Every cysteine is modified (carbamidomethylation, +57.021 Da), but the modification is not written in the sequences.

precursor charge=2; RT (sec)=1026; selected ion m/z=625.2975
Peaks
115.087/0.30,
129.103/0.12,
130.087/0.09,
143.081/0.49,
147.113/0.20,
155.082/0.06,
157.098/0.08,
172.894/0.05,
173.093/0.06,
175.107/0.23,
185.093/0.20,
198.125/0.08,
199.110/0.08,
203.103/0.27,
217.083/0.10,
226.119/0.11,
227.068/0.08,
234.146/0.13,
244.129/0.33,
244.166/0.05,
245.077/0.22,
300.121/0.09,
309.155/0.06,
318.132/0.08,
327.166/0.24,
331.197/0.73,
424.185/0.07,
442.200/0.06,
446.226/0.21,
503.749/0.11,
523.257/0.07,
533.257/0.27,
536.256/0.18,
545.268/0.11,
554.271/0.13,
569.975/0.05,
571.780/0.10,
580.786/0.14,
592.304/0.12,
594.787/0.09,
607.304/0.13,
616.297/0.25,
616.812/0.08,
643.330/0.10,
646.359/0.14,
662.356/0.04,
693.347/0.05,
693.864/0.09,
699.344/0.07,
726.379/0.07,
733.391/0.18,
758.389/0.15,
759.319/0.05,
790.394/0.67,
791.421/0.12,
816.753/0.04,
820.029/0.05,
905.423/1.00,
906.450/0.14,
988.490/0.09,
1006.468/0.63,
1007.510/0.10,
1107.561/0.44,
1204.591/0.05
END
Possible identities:
  AATTN[Deamidated]GSLSDPSK	99%
Modified residues: deamidation on N5
Elemental formula: C50H84N14O23
Calculated monoisotopic mass: 1248.5834 Da
Cleavages seen: 9 of 12
Protein match: LIM and cysteine-rich domains protein 1 (LMCD1, Q9NZU5)
Residues: 225-237
Residues whose order the peaks leave open: G6-L8
Assigned peaks: y9 (905.423) | y3 (331.197) | y8 (790.394) | y10 (1006.468) | b2 (143.081) | b3 (244.129) | a2 (115.087) | y5 (533.257) | internal-TT (203.103) | precursor-18(2+) (616.297) | b4-18 (327.166) | internal-TT-28 (175.107) | y4 (446.226) | internal-PS (185.093) | y1 (147.113) | y2 (234.146) | y1-18 (129.103) | b3-18 (226.119) | internal-TN[Deamidated] (217.083) | y1-17 (130.087) | internal-SDP (300.121) | internal-TTN[Deamidated] (318.132) | internal-PS-28 (157.098) | internal-AT (173.093) | internal-AT-18 (155.082)

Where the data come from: The origin of the sample is Homo sapiens. These are HCD spectra.